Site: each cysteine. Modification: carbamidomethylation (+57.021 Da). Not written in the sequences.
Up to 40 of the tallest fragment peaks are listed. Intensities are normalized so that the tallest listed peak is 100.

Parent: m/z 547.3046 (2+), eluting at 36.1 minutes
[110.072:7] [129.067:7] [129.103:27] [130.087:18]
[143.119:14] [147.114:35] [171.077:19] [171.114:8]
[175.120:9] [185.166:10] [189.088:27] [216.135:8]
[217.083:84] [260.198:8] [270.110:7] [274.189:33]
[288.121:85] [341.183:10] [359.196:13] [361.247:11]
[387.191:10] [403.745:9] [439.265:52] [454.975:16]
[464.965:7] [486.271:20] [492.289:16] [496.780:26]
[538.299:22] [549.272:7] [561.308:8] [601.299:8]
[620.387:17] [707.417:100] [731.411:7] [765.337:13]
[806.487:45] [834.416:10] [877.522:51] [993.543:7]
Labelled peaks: 147.114 = y_1 +K | 260.198 = y_2 +I | 361.247 = y_3 +T | 492.289 = y_4 +M | 620.387 = y_5 +K | 707.417 = y_6 +S | 806.487 = y_7 +V | 403.745 = y_7^2 | 877.522 = y_8 +A | 439.265 = y_8^2 | 496.780 = y_9^2 +D | 217.083 = b_2 +TD | 288.121 = b_3 +A | 387.191 = b_4 +V | 834.416 = b_8 | 129.103 = y_1-18 | 130.087 = y_1-17 | 270.110 = b_3-18 | 189.088 = a_2 | 359.196 = a_4 | 538.299 = precursor-18^2 | 143.119 = internal AV-28 | 171.114 = internal AV | 216.135 = internal SK
Plausible peptides:
  TDAVSKMTIK - 0.99
Precursor error: +8.9 ppm; Backbone bonds with an ion: 9 of 9; Source protein: Sorting nexin-1 (SNX1, Q13596); Protein positions: 292-301; Protein's organism: Homo sapiens; Neutral mass: 1092.595 Da; Order taken from the database: none

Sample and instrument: The sample analysed here came from Homo sapiens. Fragmentation: HCD.